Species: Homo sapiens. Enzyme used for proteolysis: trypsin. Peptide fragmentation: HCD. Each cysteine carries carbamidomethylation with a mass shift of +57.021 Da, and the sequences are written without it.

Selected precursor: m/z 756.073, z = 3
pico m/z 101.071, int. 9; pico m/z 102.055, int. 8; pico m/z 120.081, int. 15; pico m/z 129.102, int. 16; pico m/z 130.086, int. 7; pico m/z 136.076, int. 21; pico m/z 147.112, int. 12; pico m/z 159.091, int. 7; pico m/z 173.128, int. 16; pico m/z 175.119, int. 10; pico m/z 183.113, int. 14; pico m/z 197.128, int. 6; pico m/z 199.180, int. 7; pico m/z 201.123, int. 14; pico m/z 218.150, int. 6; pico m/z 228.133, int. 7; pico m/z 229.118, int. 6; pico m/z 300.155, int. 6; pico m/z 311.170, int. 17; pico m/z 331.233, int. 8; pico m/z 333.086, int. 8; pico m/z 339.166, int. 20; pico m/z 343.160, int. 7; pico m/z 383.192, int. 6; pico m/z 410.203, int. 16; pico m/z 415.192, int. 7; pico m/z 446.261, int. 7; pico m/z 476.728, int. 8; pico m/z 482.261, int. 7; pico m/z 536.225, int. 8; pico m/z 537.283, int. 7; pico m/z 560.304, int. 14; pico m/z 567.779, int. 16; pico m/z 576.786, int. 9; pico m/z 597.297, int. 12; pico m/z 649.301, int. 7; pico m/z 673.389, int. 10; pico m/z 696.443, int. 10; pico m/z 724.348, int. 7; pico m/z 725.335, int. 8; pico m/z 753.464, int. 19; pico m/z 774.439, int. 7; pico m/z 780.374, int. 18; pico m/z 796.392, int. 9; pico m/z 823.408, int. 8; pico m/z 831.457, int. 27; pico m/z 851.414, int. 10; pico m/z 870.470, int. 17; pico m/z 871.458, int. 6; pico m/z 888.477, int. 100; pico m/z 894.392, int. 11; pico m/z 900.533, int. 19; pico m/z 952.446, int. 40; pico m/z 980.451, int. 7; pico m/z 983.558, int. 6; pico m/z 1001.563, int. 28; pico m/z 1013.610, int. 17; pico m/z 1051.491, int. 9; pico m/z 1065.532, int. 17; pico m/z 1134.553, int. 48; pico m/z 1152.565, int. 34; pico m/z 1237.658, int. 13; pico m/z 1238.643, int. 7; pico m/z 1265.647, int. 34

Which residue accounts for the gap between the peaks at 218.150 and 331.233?
Gap of 113.083 observed, consistent with residue mass 113.084 for leucine or isoleucine (L/I).

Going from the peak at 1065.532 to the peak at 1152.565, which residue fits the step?
That is a gap of 87.033, so it matches serine (S) (residue mass 87.032).

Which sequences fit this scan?
[Gln->pyro-Glu]-QNIAQREEISILGGTLNDLAK
Confidence in the match: very high, 99%
Runners-up: none found

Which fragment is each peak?
imm Q (101.07); imm E (102.06); y(1)-H2O (129.10); y(1)-NH3 (130.09); y(1) (147.11); y(2)-NH3 (201.12); y(2) (218.15); internal-NI (228.13); internal-DL (229.12); internal-DLA (300.16); a(3) (311.17); y(3) (331.23); b(3) (339.17); internal-LND (343.16); b(4) (410.20); internal-REE (415.19); y(4) (446.26); b(8)(2+) (476.73); y(5) (560.30); b(10)-H2O(2+) (567.78); b(10)(2+) (576.79); y(6) (673.39); y(7) (774.44); b(7) (823.41); y(8) (831.46); y(9)-H2O (870.47); y(9)-NH3 (871.46); y(9) (888.48); b(8) (952.45); y(10)-H2O (983.56); y(10) (1001.56); b(9) (1065.53); b(10)-H2O (1134.55); b(10) (1152.57); a(11) (1237.66); b(11) (1265.65)

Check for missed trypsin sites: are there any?
Yes; the enzyme missed 1, after R6.

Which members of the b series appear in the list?
b3, b4, b7, b8, b9, b10 and b11.

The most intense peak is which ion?
Ion: y(9). m/z: 888.477. Corresponds to the last 9 residues (GGTLNDLAK), charge 1+.

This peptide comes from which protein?
Testis-specific gene 10 protein (TSGA10, Q9BZW7), residues 248 to 268.